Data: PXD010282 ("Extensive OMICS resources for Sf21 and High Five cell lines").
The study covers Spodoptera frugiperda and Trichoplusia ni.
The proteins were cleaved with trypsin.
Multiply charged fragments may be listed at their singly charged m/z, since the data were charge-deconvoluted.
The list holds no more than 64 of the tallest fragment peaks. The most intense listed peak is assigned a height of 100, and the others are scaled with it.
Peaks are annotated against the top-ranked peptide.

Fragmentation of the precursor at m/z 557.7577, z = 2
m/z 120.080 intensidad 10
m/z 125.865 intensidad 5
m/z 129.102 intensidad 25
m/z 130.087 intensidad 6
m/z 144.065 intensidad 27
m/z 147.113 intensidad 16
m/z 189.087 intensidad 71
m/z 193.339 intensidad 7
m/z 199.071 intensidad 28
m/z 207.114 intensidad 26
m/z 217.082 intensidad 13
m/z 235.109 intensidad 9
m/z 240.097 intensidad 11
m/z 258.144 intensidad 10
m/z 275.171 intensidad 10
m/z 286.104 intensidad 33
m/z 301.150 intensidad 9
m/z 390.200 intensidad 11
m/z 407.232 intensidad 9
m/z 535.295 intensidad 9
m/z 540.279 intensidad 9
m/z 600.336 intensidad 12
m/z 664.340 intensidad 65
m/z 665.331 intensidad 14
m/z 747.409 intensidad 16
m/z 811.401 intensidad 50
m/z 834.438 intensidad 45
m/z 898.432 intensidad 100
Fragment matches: 147.113 y1 | 407.232 y3 | 535.295 y4 | 811.401 y6 | 898.432 y7 | 217.082 b2 | 129.102 y1-18 | 130.087 y1-17 | 600.336 y5-64 | 834.438 y7-64 | 199.071 b2-18 | 286.104 b3-18 | 189.087 a2 | 207.114 internal-SF-28 | 235.109 internal-SF | 120.080 imm F
Top candidate: DTSFEQM(ox)IK
Confidence in the match: 0.99
Mods: oxidation on M7
Elemental formula: C47H75N11O18S
Precursor mass error: -0.3 ppm
Intensity explained: 70%
Bonds covered: 5 of 8
Residues the ladder does not order: D1-T2, F4-E5, M7-I8